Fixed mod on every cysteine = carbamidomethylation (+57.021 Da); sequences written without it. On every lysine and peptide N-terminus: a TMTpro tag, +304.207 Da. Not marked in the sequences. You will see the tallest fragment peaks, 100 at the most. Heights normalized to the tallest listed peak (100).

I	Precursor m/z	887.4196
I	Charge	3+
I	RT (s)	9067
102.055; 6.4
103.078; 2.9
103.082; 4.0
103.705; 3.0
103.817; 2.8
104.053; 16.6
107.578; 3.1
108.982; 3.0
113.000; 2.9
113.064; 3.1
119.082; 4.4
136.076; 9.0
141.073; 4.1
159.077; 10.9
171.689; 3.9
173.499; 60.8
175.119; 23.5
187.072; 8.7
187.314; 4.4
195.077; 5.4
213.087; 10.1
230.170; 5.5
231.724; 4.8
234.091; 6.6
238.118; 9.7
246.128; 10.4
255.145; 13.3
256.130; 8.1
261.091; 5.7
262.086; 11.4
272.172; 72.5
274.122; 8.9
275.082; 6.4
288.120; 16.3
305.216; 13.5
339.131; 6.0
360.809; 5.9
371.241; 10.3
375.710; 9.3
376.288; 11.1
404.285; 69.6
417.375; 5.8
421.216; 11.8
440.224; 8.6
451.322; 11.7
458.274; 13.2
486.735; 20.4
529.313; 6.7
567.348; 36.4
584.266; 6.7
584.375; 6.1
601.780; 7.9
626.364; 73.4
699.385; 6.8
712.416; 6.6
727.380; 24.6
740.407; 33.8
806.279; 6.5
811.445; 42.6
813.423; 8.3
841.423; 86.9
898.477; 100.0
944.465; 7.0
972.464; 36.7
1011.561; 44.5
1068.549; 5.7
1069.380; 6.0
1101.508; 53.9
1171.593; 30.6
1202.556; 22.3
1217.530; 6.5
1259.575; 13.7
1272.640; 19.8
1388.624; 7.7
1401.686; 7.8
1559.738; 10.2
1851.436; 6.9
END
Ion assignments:
mz,ion
175.12,y1 +R
272.17,y2 +P
371.24,y3 +V
458.27,y4 +S
529.31,y5 +A
626.36,y6 +P
740.41,y7 +N
811.45,y8 +A
898.48,y9 +S
1011.56,y10 +I
1171.59,y11 +C
1272.64,y12 +T
1401.69,y13 +E
404.29,b1 +V
567.35,b2 +Y
727.38,b3 +C
841.42,b4 +N
972.46,b5 +M
1101.51,b6 +E
1202.56,b7 +T
1259.58,b8 +G
1388.62,b9 +E
255.15,y2-NH3
376.29,a1
699.39,a3
813.42,a4
944.47,a5
159.08,TG internal
187.07,GE internal
234.09,TC-CO internal
238.12,PAS-H2O internal
246.13,CI-CO internal
256.13,PAS internal
261.09,ME internal
262.09,TC internal
274.12,CI internal
275.08,CN internal
288.12,ETG internal
102.06,imm(E)
104.05,imm(M)
136.08,imm(Y)
305.22,cleaved tag
Proposed peptides:
  VYCNMETGETCISANPASVPR (confidence 99%)
Modifications: only the fixed ones | Molecular formula: C104[13C]7H179N29[15N]2O38S3 | Precursor mass error: +0.2 ppm | Stretches of unproven order: none

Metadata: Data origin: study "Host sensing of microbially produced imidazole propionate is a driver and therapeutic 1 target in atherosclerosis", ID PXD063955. The sample is from Mus musculus. The study tests whether the microbial metabolite imidazole propionate (ImP) drives atherosclerosis through the imidazoline-1 receptor in myeloid cells. Mouse bone marrow-derived macrophages and embryonic fibroblasts were treated in vitro with or without ImP (10 µM), with or without the receptor antagonist AGN192403, for 3 h, then analysed by proteomics and phosphoproteomics. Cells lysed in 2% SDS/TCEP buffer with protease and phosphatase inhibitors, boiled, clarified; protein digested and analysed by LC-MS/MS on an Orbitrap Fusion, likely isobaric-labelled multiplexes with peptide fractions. Proteolytic enzyme: trypsin. Note that the data were acquired on Orbitrap Fusion with HCD fragmentation.